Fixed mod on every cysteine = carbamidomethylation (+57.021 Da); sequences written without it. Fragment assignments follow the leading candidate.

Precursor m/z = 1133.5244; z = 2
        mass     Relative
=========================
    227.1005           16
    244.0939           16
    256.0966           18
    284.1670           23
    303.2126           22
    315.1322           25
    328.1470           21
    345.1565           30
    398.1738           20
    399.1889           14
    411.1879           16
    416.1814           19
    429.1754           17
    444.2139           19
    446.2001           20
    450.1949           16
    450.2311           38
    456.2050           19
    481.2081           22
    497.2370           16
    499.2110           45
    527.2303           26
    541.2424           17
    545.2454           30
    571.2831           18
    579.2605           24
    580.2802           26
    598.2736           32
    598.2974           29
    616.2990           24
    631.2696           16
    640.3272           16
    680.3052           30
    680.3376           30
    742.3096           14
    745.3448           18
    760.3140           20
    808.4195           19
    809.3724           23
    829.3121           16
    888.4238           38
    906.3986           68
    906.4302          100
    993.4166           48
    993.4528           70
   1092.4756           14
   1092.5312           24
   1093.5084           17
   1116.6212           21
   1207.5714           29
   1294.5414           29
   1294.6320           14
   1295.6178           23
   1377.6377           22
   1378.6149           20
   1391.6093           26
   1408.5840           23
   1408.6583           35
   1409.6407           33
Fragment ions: int(AGD) at 244.0939, b4 at 315.1322, int(PET) at 328.1470, b5-18 at 398.1738, int(DVSP) at 399.1889, b5 at 416.1814, b6-18 at 499.2110, y5 at 579.2605, b7-18 at 598.2736, b7 at 616.2990, y6 at 680.3052, y14-18^2 at 760.3140, y8 at 906.3986, y9 at 993.4528, y12 at 1294.5414, y13 at 1408.5840
Top candidate: AAGDTTVIENSDVSPETESSEK - 90%
Modified residues: none | Molecular formula: C91H148N24O43 | Calculated mass: 2265.0132 Da | Matched intensity: 31% | Backbone bonds with an ion: 9 of 21 | From protein: Kinectin (KTN1, Q86UP2) | Position in protein: 1300-1321 | Organism: Homo sapiens | Order not fixed by the main ion series: A1-D4, T6-V7, I8-E9, S11-V13, P15-E16, E18-K22

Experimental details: Material from Homo sapiens was analysed. Recorded for this sample: strain: 414C2 induced pluripotent stem cell line; material: cells. Enzymatic digestion was performed using trypsin. What were the spectra measured on? TripleTOF 5600.